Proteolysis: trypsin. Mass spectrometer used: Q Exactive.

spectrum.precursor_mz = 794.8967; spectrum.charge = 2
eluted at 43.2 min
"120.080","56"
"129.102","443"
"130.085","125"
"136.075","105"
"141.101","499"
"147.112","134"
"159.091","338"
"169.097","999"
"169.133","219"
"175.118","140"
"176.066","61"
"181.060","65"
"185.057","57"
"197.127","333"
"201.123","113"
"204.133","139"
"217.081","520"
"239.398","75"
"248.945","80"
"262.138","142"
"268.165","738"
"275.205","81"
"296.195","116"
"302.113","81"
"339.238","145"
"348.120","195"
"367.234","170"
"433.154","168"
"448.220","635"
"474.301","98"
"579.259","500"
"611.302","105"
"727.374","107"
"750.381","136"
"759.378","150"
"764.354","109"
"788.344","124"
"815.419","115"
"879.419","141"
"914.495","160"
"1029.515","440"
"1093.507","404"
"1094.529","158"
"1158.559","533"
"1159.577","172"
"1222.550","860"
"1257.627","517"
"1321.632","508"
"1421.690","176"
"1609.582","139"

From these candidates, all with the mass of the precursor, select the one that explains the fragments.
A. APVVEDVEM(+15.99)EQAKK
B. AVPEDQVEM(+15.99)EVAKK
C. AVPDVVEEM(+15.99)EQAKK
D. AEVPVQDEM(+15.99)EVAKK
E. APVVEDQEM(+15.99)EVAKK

The answer is A. The matched b and y ions number 13 for A, 5 for B, 8 for C, 4 for D and 10 for E.

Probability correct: 99%
Identified fragments:
y1-H2O: 129.10
y1-NH3: 130.09
a2: 141.10
y1: 147.11
b2: 169.10
internal PV-CO: 169.13
internal PV: 197.13
b3: 268.17
y2: 275.21
internal PVV: 296.20
a4: 339.24
b4: 367.23
y4: 474.30
b6: 611.30
y13-CH4SO²⁺: 727.37
y6: 750.38
y13²⁺: 759.38
y7-CH4SO: 815.42
y7: 879.42
y8-CH4SO: 914.50
y9-CH4SO: 1029.52
y9: 1093.51
y10-CH4SO: 1158.56
y10: 1222.55
y11-CH4SO: 1257.63
y11: 1321.63